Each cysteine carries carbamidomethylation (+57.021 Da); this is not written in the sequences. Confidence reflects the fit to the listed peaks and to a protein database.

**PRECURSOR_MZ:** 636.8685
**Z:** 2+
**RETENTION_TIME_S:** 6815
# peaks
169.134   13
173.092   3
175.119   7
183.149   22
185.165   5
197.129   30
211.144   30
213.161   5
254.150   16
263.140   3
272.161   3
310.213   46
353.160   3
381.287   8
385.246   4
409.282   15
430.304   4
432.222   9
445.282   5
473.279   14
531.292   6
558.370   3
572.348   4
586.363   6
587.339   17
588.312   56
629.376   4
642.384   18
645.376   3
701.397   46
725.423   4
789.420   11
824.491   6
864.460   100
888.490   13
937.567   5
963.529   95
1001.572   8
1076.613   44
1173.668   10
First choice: VPIVYIGVGAER (99%)
Modified residues: none; Chemical formula: C59H97N15O16; Monoisotopic mass: 1271.7238 Da; Explained intensity: 84%; Bonds covered: 9 of 11; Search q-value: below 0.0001; Source protein: Adenylosuccinate synthetase (adss-1, P91134); Residues: 438-449; Protein's organism: Caenorhabditis elegans
Peak assignments: 169.13 a2+, 175.12 y1+, 183.15 int(PI-CO), 185.17 int(IV-CO), 197.13 b2+, 211.14 int(PI), 213.16 int(IV), 263.14 int(VY), 310.21 b3+, 381.29 a4+, 409.28 b4+, 432.22 y4+, 473.28 int(PIVY), 531.29 y5+, 572.35 b5+, 586.36 int(PIVYI), 587.34 y11++, 588.31 y6+, 701.40 y7+, 864.46 y8+, 963.53 y9+, 1076.61 y10+, 1173.67 y11+

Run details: Sample species: Caenorhabditis elegans. Protease for the digest: trypsin. The instrument was Orbitrap Fusion Lumos, and the fragmentation method was HCD.